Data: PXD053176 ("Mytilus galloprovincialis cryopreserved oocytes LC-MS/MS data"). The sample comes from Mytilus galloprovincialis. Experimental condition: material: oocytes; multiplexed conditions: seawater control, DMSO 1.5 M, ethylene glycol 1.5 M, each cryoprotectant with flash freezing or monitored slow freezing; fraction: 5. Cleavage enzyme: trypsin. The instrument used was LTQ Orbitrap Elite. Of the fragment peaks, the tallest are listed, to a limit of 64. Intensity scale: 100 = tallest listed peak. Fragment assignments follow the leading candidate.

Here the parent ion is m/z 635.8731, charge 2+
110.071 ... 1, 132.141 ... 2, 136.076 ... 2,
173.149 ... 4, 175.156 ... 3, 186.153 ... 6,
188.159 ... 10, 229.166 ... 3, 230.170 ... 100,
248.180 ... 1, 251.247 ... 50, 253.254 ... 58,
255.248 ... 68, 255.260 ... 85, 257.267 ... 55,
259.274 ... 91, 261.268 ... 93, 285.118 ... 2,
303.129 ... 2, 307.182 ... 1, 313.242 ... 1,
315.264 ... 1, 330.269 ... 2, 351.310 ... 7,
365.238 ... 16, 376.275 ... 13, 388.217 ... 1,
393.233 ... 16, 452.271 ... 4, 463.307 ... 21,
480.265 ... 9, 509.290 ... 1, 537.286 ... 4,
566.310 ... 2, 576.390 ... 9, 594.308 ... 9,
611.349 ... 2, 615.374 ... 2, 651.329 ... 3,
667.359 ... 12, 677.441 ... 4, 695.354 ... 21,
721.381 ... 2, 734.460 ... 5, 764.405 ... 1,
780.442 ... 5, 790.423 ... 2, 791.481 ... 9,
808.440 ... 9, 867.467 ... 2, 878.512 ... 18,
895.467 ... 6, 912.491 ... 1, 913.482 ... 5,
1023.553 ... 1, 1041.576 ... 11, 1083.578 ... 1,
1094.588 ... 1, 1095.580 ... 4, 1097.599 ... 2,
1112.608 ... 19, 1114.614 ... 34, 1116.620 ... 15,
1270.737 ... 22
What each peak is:
376.275 → y_1
463.307 → y_2
576.390 → y_3
677.441 → y_4
734.460 → y_5
791.481 → y_6
878.512 → y_7
393.233 → b_1
480.265 → b_2
537.286 → b_3
594.308 → b_4
695.354 → b_5
808.440 → b_6
895.467 → b_7
790.423 → b_6-18
365.238 → a_1
452.271 → a_2
509.290 → a_3
566.310 → a_4
667.359 → a_5
780.442 → a_6
1270.737 → p
136.076 → Imm-Y
230.170 → tag ion
Putative IDs: {"[+229.1629]-YSGGTLSK[+229.1629]": "99%"}
Modified residues: a TMT 6/10/11-plex tag on the N-terminus and a TMT 6/10/11-plex tag on K8
Precursor error: -1.4 ppm
Intensity explained: 33%
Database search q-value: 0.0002
Precursor neutral mass: 1269.732 Da